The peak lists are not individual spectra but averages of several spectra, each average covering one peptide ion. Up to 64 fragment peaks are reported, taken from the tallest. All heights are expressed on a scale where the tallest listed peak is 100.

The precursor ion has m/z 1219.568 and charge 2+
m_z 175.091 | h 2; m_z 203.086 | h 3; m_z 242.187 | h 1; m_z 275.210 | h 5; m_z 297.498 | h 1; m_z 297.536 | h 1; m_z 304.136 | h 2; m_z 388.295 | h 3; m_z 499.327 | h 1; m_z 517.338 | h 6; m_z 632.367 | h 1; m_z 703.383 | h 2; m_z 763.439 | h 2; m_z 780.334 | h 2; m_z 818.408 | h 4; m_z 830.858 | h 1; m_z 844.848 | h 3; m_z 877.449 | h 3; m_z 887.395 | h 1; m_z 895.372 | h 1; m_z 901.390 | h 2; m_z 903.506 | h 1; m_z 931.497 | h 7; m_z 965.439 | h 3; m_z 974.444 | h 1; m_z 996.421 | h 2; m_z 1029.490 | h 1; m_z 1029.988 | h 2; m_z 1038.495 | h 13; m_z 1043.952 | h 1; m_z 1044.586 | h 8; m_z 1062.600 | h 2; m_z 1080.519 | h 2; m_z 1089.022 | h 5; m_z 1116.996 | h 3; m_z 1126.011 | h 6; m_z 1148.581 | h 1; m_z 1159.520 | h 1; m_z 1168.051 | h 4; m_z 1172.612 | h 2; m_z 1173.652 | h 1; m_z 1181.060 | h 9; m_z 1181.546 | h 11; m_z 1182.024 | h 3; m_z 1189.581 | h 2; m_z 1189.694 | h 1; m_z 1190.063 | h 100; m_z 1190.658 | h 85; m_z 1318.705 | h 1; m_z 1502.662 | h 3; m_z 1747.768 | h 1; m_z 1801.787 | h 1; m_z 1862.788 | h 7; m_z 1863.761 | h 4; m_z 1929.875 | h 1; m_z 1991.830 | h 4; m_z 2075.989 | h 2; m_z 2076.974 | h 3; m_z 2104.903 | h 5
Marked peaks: y2 275.210, y3 388.295, y4 517.338, y5 632.367, y7 877.449, y9 1148.581, b2 203.086, b3 304.136, y4-H2O 499.327, a2 175.091
Peptide: AMTPGC(cam)TVQACGLRDNMDELKK [0.90]
PTMs: carbamidomethylation on C6
Formula: C98H168N30O34S4
Calculated mass: 2437.1222 Da
Intensity explained: 8%
From protein: Peroxiredoxin Bcp (bcp, P0AE52)
Residues whose order the peaks leave open: A1-M2, P4-L13, R14-D15, N16-M17

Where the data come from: The analysed material came from Escherichia coli. The experiment used HCD for fragmentation.